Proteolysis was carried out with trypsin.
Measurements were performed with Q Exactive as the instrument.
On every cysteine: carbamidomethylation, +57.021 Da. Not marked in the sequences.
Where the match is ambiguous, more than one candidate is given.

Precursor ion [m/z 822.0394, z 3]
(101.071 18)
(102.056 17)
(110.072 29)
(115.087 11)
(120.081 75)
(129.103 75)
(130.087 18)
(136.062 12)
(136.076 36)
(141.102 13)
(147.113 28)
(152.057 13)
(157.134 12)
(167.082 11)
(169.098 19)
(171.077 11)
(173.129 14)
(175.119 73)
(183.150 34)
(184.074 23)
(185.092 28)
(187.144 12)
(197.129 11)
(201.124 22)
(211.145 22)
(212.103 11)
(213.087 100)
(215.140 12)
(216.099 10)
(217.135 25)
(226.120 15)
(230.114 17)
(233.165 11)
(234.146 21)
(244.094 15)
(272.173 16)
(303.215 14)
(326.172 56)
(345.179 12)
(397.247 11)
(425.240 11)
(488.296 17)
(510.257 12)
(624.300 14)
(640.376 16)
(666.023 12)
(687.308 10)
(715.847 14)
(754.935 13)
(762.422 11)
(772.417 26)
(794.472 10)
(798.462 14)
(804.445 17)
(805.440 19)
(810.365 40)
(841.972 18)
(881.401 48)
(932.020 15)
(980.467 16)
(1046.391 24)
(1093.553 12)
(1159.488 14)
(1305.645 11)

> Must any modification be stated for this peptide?
No modification to report.

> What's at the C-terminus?
Lysine, symbol K.

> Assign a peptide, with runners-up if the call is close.
1) NEKDAEEDDIPDLVAGENFESK - 99%

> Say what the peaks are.
147.113 y1, 234.146 y2, 510.257 y4, 624.300 y5, 810.365 y7, 881.401 y8, 980.467 y9, 1093.553 y10, 1305.645 y12, 244.094 b2, 1046.391 b9, 1159.488 b10, 129.103 y1-H2O, 130.087 y1-NH3, 345.179 y3-H2O, 216.099 a2, 326.172 int. DIP, 425.240 int. PDLV, 102.056 imm. E, 120.081 imm. F

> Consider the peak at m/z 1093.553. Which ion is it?
The m/z 1093.553 peak is y10, meaning the last 10 residues (LVAGENFESK), charge 1+.

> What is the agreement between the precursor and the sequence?
m/z (calc) = 822.0381; error = +1.6 ppm.